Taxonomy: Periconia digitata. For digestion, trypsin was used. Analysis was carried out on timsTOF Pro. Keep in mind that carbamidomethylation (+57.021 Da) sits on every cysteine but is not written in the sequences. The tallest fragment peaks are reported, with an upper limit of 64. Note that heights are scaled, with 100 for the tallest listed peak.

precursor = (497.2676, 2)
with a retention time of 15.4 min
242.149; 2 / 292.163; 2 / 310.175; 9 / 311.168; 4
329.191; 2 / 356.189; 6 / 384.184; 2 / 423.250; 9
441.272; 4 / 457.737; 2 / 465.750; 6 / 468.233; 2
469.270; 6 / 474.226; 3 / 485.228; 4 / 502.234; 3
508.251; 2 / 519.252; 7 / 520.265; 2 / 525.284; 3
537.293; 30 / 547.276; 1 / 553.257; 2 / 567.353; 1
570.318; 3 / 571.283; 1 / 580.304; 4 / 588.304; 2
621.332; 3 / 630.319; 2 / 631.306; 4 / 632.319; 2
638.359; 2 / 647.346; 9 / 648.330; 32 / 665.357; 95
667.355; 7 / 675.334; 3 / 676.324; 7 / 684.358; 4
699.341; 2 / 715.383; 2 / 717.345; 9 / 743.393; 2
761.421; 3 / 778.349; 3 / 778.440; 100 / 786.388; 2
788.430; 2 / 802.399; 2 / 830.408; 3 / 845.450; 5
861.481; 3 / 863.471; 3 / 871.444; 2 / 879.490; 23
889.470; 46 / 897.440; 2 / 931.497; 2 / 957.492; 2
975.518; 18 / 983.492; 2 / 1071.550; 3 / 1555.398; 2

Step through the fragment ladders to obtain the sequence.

Precursor (2+) at m/z 497.2676: neutral mass 992.521 Da.

y ladder from the C-terminus, baseline water + proton = 19.018:
y2 310.175: +291.157 = a gap consistent with K + Y
y3 423.250: +113.075 = L/I
y4 537.293: +114.043 = N
y5 665.357: +128.064 = Q
y6 778.440: +113.083 = L/I
y7 879.490: +101.050 = T
From the end of the y ladder to the whole peptide (MH+): 114.04 = N

Reading the b ions from the N-terminus, with a proton (1.007) as the start:
b? 571.283: +570.276 = residues not identified by this step
b? 684.358: +113.075 = L/I
Difference between MH+ less water and the last b ion: 291.16 = a gap consistent with K + Y

What the steps support is NTLQNL<291.157>; they leave the rest open. L stands for leucine or isoleucine, which have the same mass.

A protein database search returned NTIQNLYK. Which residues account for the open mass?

291.157 = YK (calculated 291.158)
Whole peptide: calculated 992.529 Da, measured 992.521.

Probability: 0.99
Ion assignments:
242.149: IQ internal
292.163: y2-H2O
310.175: y2
311.168: b3-H2O
356.189: IQN internal
423.250: y3
469.270: IQNL internal
519.252: QNLY internal
520.265: y4-NH3
537.293: y4
571.283: b5
648.330: y5-NH3
665.357: y5
684.358: b6
761.421: y6-NH3
778.440: y6
830.408: b7-NH3
861.481: y7-H2O
879.490: y7